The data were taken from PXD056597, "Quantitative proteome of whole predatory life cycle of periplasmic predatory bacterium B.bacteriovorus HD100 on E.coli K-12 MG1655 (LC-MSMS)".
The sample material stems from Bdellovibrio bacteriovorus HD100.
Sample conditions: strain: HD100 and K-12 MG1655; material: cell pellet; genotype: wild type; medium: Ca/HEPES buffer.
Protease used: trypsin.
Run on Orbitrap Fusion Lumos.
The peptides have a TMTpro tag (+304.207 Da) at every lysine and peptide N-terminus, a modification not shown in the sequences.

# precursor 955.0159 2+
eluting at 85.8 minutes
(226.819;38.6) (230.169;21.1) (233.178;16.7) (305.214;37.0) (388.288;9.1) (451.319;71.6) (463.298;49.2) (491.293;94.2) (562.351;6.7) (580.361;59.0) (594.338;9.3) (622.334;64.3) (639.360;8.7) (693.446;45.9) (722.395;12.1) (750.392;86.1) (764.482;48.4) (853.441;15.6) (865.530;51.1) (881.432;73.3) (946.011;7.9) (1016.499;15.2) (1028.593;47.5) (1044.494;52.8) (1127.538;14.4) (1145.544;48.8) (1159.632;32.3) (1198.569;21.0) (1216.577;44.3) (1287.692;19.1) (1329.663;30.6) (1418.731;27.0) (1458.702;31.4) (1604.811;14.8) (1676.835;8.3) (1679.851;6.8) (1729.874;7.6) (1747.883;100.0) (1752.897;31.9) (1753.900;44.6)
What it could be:
1. WMQMYTALEK (near certain, 99%)
PTMs: only the fixed ones
Chemical formula: C75[13C]14H139N15[15N]4O22S2
Theoretical neutral mass: 1908.0135 Da
Share of listed intensity explained: 78%
Bond coverage: 9 of 9
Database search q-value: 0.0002
Stretches of unproven order: none
Fragment assignments:
- cleaved tag, 305.214
- y1, 451.319
- a1, 463.298
- b1, 491.293
- y2-H2O, 562.351
- y2, 580.361
- a2, 594.338
- b2, 622.334
- y3, 693.446
- a3, 722.395
- b3, 750.392
- y4, 764.482
- a4, 853.441
- y5, 865.530
- b4, 881.432
- precursor-H2O^2, 946.011
- a5, 1016.499
- y6, 1028.593
- b5, 1044.494
- b6-H2O, 1127.538
- b6, 1145.544
- y7, 1159.632
- b7-H2O, 1198.569
- b7, 1216.577
- y8, 1287.692
- b8, 1329.663
- y9, 1418.731
- b9, 1458.702